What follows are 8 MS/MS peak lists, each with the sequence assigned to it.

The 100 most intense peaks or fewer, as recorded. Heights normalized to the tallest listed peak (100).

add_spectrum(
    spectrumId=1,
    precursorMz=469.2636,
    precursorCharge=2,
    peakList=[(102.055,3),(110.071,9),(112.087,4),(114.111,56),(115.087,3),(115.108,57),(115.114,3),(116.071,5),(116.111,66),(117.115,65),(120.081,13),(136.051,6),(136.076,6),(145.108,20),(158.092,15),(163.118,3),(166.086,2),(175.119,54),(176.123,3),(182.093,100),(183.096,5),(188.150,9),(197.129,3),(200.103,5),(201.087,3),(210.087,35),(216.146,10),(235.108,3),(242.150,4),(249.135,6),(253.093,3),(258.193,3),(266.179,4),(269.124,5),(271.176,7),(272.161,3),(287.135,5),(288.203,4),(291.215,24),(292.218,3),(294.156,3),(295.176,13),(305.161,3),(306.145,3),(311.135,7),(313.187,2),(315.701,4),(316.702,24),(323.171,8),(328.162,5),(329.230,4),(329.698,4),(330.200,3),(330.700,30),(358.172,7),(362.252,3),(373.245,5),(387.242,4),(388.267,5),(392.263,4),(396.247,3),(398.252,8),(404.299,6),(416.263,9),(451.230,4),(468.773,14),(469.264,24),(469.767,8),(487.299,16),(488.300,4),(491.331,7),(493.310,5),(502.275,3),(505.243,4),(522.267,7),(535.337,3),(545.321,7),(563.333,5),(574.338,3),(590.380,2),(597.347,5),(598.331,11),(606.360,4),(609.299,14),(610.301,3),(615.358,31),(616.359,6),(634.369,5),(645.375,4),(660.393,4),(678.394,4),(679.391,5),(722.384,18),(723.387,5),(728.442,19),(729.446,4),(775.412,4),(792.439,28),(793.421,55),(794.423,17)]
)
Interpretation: [iTRAQ4plex]-ALSFAER
Chance of being right: 0.99
Runners-up: none close
Cleavages seen: 6 of 6
Protein's organism: Mus musculus
Fragment annotation:
102.055	imm E
112.087	imm R-17
114.111	reporter ion
115.108	reporter ion
115.114	reporter ion
116.111	reporter ion
117.115	reporter ion
120.081	imm F
145.108	tag ion
158.092	y1-17
175.119	y1
176.123	y1 isotope
188.150	a1
216.146	b1
287.135	y2-17
306.145	SFA internal
329.230	b2
358.172	y3-17
388.267	a3
398.252	b3-18
416.263	b3
469.264	parent^2+
469.767	parent^2+ isotope
505.243	y4-17
522.267	y4
535.337	a4
545.321	b4-18
563.333	b4
609.299	y5
610.301	y5 isotope
634.369	b5
722.384	y6
723.387	y6 isotope

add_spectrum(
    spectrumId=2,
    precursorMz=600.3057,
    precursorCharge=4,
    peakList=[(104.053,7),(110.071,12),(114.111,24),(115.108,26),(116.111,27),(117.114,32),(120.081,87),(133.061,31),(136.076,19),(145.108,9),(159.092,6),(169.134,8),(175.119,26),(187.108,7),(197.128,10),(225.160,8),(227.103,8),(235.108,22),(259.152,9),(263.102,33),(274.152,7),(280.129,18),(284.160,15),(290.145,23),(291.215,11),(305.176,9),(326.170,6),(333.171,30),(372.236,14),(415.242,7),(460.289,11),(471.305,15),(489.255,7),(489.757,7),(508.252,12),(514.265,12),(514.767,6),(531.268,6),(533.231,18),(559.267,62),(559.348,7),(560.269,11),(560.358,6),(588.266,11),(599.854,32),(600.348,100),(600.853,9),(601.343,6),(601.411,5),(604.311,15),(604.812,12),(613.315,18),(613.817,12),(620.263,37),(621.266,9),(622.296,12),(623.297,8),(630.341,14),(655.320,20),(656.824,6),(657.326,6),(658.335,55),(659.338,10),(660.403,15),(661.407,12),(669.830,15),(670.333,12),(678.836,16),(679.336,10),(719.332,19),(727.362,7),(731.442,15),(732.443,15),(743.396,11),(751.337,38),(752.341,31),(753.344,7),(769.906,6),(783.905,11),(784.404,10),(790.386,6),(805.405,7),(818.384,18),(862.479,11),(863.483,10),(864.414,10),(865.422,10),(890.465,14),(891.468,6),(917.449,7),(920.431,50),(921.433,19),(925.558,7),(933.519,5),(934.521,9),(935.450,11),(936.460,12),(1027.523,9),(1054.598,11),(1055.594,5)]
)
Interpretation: [iTRAQ4plex]-GVNWAAFHPTMPLIVSGADDR
Chance of being right: 0.99
Runners-up: none close
Cleavages seen: 13 of 20
Protein's organism: Mus musculus
Fragment annotation:
104.053	imm M
110.071	imm H
114.111	reporter ion
115.108	reporter ion
116.111	reporter ion
117.114	reporter ion
120.081	imm F
145.108	tag ion
159.092	imm W
175.119	y1
290.145	y2
415.242	b3
514.265	b8^2+
514.767	b8^2+ isotope
533.231	y5
604.311	b10-18^2+
604.812	b10-18^2+ isotope
613.315	b10^2+
613.817	b10^2+ isotope
620.263	y6
621.266	y6 isotope
669.830	b11-18^2+
670.333	b11-18^2+ isotope
678.836	b11^2+
679.336	b11^2+ isotope
719.332	y7
727.362	b12^2+
743.396	b6
783.905	b13^2+
784.404	b13^2+ isotope
890.465	b7
891.468	b7 isotope
1027.523	b8

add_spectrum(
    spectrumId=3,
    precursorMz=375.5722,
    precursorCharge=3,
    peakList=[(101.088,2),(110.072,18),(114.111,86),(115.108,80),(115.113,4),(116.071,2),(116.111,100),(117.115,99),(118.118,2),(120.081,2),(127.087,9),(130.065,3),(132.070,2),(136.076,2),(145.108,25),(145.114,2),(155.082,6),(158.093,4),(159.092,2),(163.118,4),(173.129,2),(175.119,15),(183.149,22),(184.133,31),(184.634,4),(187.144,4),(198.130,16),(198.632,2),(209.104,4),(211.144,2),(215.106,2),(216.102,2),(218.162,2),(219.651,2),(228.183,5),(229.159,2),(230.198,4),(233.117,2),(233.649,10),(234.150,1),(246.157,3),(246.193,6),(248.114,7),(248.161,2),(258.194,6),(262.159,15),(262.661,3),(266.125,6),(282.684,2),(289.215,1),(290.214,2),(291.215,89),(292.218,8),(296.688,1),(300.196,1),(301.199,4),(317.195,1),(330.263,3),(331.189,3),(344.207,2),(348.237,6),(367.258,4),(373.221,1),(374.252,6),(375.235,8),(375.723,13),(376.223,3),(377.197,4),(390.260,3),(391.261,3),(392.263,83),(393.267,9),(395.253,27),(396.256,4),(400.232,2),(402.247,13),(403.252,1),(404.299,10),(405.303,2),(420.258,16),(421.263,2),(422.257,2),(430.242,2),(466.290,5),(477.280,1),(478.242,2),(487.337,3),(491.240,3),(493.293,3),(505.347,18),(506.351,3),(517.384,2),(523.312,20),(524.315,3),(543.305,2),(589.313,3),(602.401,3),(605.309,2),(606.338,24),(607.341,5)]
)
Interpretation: [iTRAQ4plex]-IHAGPITK[iTRAQ4plex]
Chance of being right: 0.99
Runners-up: none close
Cleavages seen: 7 of 7
Protein's organism: Mus musculus
Fragment annotation:
110.072	imm H
114.111	reporter ion
115.108	reporter ion
115.113	reporter ion
116.111	reporter ion
117.115	reporter ion
118.118	reporter ion isotope
127.087	GP-28 internal
145.108	tag ion
155.082	GP internal
183.149	PI-28 internal
198.130	b2^2+
198.632	b2^2+ isotope
209.104	HA internal
211.144	PI internal
230.198	a1
233.649	b3^2+
234.150	b3^2+ isotope
258.194	b1
262.159	b4^2+
262.661	b4^2+ isotope
266.125	HAG internal
291.215	y1
292.218	y1 isotope
367.258	a2
374.252	y2-18
392.263	y2
393.267	y2 isotope
395.253	b2
396.256	b2 isotope
466.290	b3
487.337	y3-18
505.347	y3
506.351	y3 isotope
523.312	b4
524.315	b4 isotope
602.401	y4

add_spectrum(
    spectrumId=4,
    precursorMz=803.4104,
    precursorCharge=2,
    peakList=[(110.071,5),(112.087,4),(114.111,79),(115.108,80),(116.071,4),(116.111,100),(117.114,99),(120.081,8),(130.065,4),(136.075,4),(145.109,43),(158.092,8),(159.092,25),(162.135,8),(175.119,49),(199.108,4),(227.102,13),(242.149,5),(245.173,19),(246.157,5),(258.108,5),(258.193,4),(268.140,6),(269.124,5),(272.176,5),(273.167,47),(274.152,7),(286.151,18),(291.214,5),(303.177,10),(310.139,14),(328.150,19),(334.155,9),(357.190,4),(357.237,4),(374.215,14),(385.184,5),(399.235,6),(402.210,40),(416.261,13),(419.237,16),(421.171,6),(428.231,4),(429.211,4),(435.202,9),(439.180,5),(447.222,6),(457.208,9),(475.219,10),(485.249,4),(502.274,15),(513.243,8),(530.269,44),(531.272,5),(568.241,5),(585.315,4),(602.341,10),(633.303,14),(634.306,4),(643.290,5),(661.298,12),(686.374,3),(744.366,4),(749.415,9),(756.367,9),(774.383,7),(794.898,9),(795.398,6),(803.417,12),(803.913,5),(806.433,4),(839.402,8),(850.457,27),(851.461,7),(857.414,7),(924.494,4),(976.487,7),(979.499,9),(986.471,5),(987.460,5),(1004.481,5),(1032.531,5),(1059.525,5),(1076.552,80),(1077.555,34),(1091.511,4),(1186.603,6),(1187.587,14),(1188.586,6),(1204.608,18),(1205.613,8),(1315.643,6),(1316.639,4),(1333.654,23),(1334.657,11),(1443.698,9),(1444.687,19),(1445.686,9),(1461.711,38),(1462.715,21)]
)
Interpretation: [iTRAQ4plex]-QEQPETFWIQR
Chance of being right: 0.99
Runners-up: none close
Cleavages seen: 10 of 10
Protein's organism: Mus musculus
Fragment annotation:
112.087	imm R-17
114.111	reporter ion
115.108	reporter ion
116.111	reporter ion
117.114	reporter ion
120.081	imm F
145.109	tag ion
158.092	y1-17
159.092	imm W
175.119	y1
199.108	PE-28 internal
227.102	PE internal
242.149	IQ internal
245.173	a1
258.108	EQ internal
273.167	b1
286.151	y2-17
303.177	y2
310.139	PET-18 internal
328.150	PET internal
334.155	FW internal
374.215	a2
385.184	b2-17
399.235	y3-17
402.210	b2
416.261	y3
428.231	WIQ internal
435.202	TFW internal
475.219	PETF internal
502.274	a3
513.243	b3-17
530.269	b3
531.272	b3 isotope
585.315	y4-17
602.341	y4
661.298	PETFW internal
749.415	y5
756.367	b5
774.383	PETFWI internal
794.898	parent-17^2+
795.398	parent-17^2+ isotope
839.402	b6-18
850.457	y6
851.461	y6 isotope
857.414	b6
976.487	a7
979.499	y7
986.471	b7-18
987.460	b7-17
1004.481	b7
1059.525	y8-17
1076.552	y8
1077.555	y8 isotope
1186.603	y9-18
1187.587	y9-17
1188.586	y9-17 isotope
1204.608	y9
1205.613	y9 isotope
1315.643	y10-18
1316.639	y10-18 isotope
1333.654	y10
1334.657	y10 isotope

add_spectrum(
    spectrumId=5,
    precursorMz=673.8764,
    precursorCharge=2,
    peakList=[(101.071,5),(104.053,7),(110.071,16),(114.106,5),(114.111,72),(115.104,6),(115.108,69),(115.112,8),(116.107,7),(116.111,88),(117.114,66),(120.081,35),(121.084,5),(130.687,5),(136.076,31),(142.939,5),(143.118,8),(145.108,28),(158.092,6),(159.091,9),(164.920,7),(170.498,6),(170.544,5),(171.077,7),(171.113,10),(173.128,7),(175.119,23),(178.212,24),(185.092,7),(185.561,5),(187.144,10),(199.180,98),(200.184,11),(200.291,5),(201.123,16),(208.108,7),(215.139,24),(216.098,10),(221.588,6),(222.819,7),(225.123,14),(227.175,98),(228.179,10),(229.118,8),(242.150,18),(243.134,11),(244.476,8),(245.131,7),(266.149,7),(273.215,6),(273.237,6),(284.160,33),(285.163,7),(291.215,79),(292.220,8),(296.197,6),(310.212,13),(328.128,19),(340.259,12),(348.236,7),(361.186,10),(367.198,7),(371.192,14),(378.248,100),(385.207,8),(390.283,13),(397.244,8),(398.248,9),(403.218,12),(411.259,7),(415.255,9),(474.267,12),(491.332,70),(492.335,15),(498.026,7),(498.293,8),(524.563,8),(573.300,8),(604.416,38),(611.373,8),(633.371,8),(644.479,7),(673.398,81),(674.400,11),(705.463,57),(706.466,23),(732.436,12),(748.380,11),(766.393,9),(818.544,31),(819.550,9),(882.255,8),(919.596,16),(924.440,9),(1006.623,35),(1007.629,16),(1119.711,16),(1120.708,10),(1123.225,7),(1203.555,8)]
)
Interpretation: [Acetyl]-SLQMIVENVK[iTRAQ4plex]
Chance of being right: 0.90
Runners-up: none close
Cleavages seen: 6 of 9
Protein's organism: Mus musculus
Fragment annotation:
101.071	imm Q
104.053	imm M
114.106	reporter ion
114.111	reporter ion
115.104	reporter ion
115.108	reporter ion
115.112	reporter ion
116.107	reporter ion
116.111	reporter ion
117.114	reporter ion
145.108	tag ion
215.139	a2
225.123	b2-18
243.134	b2
291.215	y1
292.220	y1 isotope
371.192	b3
390.283	y2
633.371	y4
732.436	y5

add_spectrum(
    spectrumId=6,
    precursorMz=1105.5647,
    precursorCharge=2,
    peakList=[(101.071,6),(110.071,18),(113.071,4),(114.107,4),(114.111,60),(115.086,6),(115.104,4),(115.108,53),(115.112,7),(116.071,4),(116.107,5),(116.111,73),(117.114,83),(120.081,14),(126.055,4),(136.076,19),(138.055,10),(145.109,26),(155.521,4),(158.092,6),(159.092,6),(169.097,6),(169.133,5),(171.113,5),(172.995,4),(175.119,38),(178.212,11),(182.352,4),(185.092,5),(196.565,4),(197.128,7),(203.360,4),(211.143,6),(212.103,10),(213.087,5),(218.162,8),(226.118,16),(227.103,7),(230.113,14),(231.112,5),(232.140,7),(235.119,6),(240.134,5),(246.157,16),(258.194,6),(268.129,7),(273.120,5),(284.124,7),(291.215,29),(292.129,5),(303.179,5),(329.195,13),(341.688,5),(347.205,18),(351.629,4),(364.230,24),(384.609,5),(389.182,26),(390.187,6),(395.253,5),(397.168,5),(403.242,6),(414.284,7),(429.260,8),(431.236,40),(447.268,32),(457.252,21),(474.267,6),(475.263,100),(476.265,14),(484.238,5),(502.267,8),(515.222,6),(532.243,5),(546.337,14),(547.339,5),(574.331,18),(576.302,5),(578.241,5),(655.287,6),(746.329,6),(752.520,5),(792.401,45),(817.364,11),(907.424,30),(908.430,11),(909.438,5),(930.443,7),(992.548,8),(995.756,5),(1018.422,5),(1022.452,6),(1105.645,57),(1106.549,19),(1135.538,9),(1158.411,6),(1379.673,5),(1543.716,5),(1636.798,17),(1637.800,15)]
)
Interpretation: [iTRAQ4plex]-TTQVPQYILDDFIQNDR
Chance of being right: 0.99
Runners-up: none close
Cleavages seen: 10 of 16
Protein's organism: Mus musculus
Fragment annotation:
101.071	imm Q
114.107	reporter ion
114.111	reporter ion
115.104	reporter ion
115.108	reporter ion
115.112	reporter ion
116.107	reporter ion
116.111	reporter ion
117.114	reporter ion
120.081	imm F
136.076	imm Y
145.109	tag ion
158.092	y1-17
169.133	VP-28 internal
175.119	y1
197.128	VP internal
212.103	TQ-18 internal
218.162	a1
226.118	PQ internal
230.113	TQ internal
246.157	b1
273.120	y2-17
292.129	QY internal
329.195	b2-18
347.205	b2
389.182	PQY internal
390.187	PQY internal isotope
447.268	a3
457.252	b3-18
475.263	b3
476.265	b3 isotope
502.267	PQYI internal
515.222	y4-17
532.243	y4
546.337	a4
547.339	a4 isotope
574.331	b4
792.401	y6
907.424	y7
908.430	y7 isotope
909.438	y7 2nd isotope
1022.452	y8
1135.538	y9
1636.798	y13
1637.800	y13 isotope

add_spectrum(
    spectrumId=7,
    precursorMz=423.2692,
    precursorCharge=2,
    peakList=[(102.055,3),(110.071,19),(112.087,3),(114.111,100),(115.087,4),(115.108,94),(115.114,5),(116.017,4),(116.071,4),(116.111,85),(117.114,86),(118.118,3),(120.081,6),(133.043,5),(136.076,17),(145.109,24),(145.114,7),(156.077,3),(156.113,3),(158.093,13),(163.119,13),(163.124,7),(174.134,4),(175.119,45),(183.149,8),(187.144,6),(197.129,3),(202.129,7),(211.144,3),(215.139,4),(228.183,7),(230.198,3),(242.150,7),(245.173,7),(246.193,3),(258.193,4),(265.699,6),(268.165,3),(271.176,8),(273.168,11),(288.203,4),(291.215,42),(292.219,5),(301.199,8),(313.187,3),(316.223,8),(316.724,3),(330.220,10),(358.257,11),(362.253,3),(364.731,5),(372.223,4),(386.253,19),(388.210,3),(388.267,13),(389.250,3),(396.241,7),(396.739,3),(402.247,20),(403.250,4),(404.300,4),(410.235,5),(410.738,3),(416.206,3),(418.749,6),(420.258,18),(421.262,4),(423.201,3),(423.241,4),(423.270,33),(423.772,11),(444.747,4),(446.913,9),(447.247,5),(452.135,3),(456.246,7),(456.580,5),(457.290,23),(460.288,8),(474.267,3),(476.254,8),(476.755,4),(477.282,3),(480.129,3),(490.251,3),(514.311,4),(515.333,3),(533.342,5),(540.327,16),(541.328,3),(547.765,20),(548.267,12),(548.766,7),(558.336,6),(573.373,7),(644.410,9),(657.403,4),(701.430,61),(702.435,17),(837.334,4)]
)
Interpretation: [iTRAQ4plex]-GALATLR
Chance of being right: 0.99
Runners-up: none close
Cleavages seen: 6 of 6
Protein's organism: Mus musculus
Fragment annotation:
112.087	imm R-17
114.111	reporter ion
115.108	reporter ion
115.114	reporter ion
116.111	reporter ion
117.114	reporter ion
118.118	reporter ion isotope
145.109	tag ion
158.093	y1-17
174.134	a1
175.119	y1
202.129	b1
245.173	a2
271.176	y2-17
273.168	b2
288.203	y2
358.257	a3
372.223	y3-17
386.253	b3
389.250	y3
423.270	parent^2+
423.772	parent^2+ isotope
457.290	b4
460.288	y4
540.327	b5-18
541.328	b5-18 isotope
558.336	b5
573.373	y5
644.410	y6

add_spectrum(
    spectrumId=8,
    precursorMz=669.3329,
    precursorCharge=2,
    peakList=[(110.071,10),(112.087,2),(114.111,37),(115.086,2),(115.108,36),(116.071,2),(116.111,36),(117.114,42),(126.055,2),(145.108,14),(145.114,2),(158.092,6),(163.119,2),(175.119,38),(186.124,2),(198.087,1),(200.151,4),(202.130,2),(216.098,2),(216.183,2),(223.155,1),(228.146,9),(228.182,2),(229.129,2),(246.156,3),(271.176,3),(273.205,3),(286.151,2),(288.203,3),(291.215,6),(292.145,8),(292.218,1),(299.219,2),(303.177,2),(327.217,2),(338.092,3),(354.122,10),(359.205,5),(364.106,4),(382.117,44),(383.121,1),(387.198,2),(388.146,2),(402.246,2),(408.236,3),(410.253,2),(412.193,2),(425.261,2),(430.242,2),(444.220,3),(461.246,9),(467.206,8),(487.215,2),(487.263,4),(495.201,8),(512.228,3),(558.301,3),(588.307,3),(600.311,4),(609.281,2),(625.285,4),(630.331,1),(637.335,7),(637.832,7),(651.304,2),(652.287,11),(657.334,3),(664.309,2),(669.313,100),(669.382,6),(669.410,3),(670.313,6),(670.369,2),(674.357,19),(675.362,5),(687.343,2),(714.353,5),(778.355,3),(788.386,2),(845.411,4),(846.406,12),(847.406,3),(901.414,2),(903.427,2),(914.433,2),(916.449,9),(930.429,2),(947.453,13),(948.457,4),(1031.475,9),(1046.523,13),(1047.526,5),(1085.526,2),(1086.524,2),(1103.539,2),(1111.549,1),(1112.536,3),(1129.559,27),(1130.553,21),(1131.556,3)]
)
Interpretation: [iTRAQ4plex]-M[Oxidation]VTGDNVNTAR
Chance of being right: 0.99
Runners-up: none close
Cleavages seen: 8 of 10
Protein's organism: Mus musculus
Fragment annotation:
112.087	imm R-17
114.111	reporter ion
115.108	reporter ion
116.111	reporter ion
117.114	reporter ion
145.108	tag ion
158.092	y1-17
175.119	y1
228.146	y2-18
229.129	y2-17
246.156	y2
292.145	b1
327.217	b2-64
388.146	TGDN internal
444.220	y4-17
461.246	y4
600.311	b5-64
637.335	parent-64^2+
637.832	parent-64^2+ isotope
657.334	y6-17
664.309	b5
674.357	y6
675.362	y6 isotope
714.353	b6-64
778.355	b6
846.406	y8
847.406	y8 isotope
930.429	y9-17
947.453	y9
948.457	y9 isotope
1046.523	y10
1047.526	y10 isotope

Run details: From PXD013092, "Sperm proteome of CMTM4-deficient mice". Organism(s): Mus musculus. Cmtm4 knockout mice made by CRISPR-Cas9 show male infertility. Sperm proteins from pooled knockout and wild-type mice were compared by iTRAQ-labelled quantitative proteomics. Experimental condition: material: sperm; itraq mix: Cmtm4 knockout and wild type. The digesting enzyme was trypsin. Which instrument? Q Exactive.